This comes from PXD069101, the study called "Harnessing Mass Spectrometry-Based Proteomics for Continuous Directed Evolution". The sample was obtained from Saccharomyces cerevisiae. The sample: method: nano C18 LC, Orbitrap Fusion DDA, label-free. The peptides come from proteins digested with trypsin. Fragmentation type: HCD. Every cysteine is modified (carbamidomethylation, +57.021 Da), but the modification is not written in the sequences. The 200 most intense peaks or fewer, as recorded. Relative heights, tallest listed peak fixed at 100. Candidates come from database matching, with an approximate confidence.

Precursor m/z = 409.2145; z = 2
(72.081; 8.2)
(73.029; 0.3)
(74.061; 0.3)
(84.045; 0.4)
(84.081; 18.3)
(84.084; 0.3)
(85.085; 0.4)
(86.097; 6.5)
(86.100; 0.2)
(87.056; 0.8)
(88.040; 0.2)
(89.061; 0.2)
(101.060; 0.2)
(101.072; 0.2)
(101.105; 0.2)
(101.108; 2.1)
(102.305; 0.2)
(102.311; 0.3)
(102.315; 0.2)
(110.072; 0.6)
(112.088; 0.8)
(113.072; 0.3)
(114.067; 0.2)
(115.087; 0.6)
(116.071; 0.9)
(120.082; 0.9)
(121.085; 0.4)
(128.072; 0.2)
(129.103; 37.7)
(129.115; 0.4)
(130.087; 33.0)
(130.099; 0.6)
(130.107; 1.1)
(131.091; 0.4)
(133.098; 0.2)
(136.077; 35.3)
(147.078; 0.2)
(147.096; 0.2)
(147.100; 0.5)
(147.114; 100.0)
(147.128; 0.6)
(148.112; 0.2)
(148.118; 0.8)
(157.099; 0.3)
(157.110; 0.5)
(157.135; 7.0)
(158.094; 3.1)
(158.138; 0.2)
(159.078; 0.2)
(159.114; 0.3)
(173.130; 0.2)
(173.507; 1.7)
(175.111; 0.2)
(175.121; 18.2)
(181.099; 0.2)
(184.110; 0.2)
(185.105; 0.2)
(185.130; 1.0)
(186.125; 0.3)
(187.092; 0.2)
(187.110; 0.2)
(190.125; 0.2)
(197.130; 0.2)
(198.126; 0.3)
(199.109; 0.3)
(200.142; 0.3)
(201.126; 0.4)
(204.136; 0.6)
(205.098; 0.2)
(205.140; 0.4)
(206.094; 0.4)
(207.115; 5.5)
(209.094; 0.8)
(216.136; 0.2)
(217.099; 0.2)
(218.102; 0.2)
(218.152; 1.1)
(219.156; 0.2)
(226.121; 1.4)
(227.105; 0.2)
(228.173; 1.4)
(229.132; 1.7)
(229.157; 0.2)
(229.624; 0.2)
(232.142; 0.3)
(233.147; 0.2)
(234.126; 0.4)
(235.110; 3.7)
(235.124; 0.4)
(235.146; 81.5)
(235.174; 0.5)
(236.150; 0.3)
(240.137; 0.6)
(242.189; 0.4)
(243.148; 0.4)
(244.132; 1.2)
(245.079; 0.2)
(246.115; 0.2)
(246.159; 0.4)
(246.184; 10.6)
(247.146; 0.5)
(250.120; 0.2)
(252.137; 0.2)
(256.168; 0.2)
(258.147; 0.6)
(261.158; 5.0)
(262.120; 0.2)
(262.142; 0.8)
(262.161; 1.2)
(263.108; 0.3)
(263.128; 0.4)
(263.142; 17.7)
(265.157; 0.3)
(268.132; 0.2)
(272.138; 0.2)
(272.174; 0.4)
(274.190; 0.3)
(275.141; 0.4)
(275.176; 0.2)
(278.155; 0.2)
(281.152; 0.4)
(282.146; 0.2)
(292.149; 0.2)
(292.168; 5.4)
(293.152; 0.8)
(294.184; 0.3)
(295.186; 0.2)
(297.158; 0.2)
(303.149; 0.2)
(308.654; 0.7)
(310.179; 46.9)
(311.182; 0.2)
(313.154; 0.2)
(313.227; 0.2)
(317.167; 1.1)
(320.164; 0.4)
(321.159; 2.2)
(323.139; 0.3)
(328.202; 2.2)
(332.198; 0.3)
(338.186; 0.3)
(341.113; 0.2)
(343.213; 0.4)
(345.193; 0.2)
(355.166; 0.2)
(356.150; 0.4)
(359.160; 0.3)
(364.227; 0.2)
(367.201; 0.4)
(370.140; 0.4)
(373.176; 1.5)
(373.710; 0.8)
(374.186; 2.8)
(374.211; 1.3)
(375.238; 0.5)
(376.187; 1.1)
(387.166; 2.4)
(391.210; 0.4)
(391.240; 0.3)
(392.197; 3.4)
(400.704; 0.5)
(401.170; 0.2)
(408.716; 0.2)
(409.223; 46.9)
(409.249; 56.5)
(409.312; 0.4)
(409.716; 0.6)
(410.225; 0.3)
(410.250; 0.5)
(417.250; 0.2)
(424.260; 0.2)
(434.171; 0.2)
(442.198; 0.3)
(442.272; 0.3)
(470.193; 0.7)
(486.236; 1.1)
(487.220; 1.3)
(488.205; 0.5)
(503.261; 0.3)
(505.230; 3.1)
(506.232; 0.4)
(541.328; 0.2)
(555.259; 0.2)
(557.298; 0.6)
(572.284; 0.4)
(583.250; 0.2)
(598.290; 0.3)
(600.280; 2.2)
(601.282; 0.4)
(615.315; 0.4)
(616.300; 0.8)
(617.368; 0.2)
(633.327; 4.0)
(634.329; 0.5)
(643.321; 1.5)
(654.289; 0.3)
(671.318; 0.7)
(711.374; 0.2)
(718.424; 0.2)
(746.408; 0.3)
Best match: RDDVNAK (prob. 98%)
Mods: none
Formula: C32H56N12O13
Monoisotopic mass: 816.4090 Da
Precursor error: +6.7 ppm
Matched intensity: 34%
Bond coverage: 5 of 6
Protein: Glutamate synthase [NADH] (GLT1, Q12680)
Protein positions: 1254-1260
Species: Saccharomyces cerevisiae
Order not fixed by the main ion series: R1-D2
What each peak is:
147.114,y1
218.152,y2
332.198,y3
216.136,y4++
272.138,b2
387.166,b3
486.236,b4
600.280,b5
671.318,b6
129.103,y1-H2O
130.087,y1-NH3
200.142,y2-H2O
201.126,y2-NH3
370.140,b3-NH3
235.110,b4-NH3++
583.250,b5-NH3
654.289,b6-NH3
129.115,a1
572.284,a5
643.321,a6
400.704,p-NH3++
72.081,imm V
84.081,imm K-NH3
87.056,imm N
88.040,imm D
101.108,imm K
112.088,imm R-NH3
85.085,imm K-NH3 isotope
131.091,y1-NH3 isotope
148.118,y1 isotope
219.156,y2 isotope
601.282,b5 isotope